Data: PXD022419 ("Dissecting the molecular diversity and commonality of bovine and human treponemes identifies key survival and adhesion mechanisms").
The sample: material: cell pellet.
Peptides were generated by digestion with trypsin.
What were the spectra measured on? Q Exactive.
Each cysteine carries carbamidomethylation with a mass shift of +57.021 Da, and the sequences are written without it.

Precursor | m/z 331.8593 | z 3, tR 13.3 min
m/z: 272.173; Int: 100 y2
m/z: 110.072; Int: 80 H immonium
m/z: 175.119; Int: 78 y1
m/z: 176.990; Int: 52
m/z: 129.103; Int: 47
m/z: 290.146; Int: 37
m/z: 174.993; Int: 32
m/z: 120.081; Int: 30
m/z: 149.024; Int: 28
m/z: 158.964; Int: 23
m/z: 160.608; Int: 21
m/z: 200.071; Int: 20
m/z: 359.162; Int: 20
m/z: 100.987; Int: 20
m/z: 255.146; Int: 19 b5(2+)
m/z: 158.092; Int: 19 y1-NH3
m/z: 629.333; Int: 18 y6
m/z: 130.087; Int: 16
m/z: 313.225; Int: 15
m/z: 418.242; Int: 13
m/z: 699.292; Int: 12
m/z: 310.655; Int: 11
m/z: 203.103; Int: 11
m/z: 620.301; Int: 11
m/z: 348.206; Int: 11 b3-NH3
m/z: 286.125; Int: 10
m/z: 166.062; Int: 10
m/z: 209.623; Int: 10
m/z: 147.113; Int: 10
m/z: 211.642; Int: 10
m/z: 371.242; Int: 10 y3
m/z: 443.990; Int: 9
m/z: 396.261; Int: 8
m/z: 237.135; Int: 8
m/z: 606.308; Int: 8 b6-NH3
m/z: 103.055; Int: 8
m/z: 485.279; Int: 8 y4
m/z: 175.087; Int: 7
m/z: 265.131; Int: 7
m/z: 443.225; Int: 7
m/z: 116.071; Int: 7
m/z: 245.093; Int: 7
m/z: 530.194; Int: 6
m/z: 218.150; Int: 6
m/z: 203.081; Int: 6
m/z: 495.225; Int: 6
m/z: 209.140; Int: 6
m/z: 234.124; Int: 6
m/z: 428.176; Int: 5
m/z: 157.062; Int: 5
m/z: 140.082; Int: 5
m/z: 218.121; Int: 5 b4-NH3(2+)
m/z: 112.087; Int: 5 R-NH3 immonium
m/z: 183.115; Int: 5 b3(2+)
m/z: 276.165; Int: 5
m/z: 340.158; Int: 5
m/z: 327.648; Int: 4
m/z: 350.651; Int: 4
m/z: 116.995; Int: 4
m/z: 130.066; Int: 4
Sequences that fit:
* KVHSGNVPR (firm, 99%)
Calculated mass: 992.5516 Da
Precursor error: +4.5 ppm
Backbone bonds with an ion: 5 of 8
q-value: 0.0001
Precursor neutral mass: 992.556 Da